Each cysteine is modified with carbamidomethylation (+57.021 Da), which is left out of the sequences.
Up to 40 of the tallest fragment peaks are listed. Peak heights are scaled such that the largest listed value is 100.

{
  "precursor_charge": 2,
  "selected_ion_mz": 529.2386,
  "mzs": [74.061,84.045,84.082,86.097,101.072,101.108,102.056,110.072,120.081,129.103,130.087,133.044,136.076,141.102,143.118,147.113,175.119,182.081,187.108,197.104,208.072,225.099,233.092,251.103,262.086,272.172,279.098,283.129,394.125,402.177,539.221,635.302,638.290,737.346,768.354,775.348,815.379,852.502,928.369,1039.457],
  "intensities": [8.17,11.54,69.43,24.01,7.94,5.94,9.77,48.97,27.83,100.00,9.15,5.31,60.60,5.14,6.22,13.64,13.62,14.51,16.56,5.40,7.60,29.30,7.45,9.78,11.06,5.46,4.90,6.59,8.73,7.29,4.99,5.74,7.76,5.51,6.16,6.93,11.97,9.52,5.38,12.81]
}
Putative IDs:
- SHDQAVHTY - firm
Chemical formula: C45H64N14O16
Monoisotopic mass: 1056.4625 Da
Explained intensity: 34%
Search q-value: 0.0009
From protein: Leukotriene A-4 hydrolase (Lta4h, P24527)
Residues: 581-589
Taxon: Mus musculus
Neutral mass: 1056.463 Da
Specificity: one end was not made by the enzyme
Explained peaks: immonium Y = 136.076 | immonium H = 110.072 | b2 = 225.099 | y1 = 182.081 | immonium Q-NH3 = 84.045 | immonium T = 74.061 | immonium Q = 101.072 | b6 = 638.290 | y3-H2O = 402.177 | b7 = 775.348 | y2 = 283.129 | a2 = 197.104 | b5 = 539.221

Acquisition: The sample analysed here came from Mus musculus. Protease for the digest: trypsin. Tandem mass spectra were obtained on timsTOF. Peaks come from MaxQuant's processed lists, in which most multiply charged fragments are given as 1+.